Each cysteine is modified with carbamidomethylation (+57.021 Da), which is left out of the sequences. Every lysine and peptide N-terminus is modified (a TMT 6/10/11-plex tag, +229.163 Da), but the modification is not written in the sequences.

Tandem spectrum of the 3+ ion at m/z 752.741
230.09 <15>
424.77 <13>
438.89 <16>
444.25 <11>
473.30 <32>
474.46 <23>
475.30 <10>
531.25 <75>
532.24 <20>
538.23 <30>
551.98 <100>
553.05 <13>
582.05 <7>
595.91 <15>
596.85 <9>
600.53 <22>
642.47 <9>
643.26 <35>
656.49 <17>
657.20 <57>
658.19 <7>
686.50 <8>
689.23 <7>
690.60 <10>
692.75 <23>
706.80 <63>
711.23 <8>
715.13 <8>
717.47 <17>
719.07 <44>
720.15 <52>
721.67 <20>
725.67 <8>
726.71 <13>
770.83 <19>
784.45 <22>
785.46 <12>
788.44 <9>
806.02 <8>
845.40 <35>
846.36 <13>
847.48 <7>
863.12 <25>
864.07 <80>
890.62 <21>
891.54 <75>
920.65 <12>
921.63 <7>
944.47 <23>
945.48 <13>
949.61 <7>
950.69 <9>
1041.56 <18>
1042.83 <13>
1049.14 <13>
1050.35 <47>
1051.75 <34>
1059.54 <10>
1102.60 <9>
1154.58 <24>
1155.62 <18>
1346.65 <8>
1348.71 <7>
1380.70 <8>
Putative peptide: ECKPEPLVGAADGGLER
Certainty: 99%
Theoretical neutral mass: 2255.1986 Da
Matched intensity: 42%
Bonds covered: 13 of 16
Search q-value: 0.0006
From protein: Uncharacterized protein (PECAL_3P22690, A0A8J2WKZ9)
Location: 350-366
Protein's organism: Pelagomonas calceolata
Order not shown by the fragments: C2-K3, L15-E16
What each peak is: 531.25 y_5, 717.47 y_7, 788.44 y_8, 845.40 y_9, 944.47 y_10, 1154.58 y_12, 642.47 y_13^2, 1380.70 y_14, 949.61 y_16^2, 438.89 b_3^2, 1102.60 b_5, 551.98 b_5^2, 600.53 b_6^2, 657.20 b_7^2, 706.80 b_8^2, 770.83 b_10^2, 806.02 b_11^2, 920.65 b_14^2, 1041.56 b_16^2, 532.24 y_5 13C, 846.36 y_9 13C, 945.48 y_10 13C, 1155.62 y_12 13C

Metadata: The biological source of the sample is Pelagomonas calceolata. Sample details: strain: CCMP1756; material: cells; medium: Aquil synthetic seawater; mixed conditions: iron replete, deplete and resupply at high and low light, day and night, plus pooled reference; fraction: 4. Proteins were digested with trypsin. Acquisition details: instrument LTQ Orbitrap Velos, fragmentation CID. Fragment tolerance: 0.5 m/z.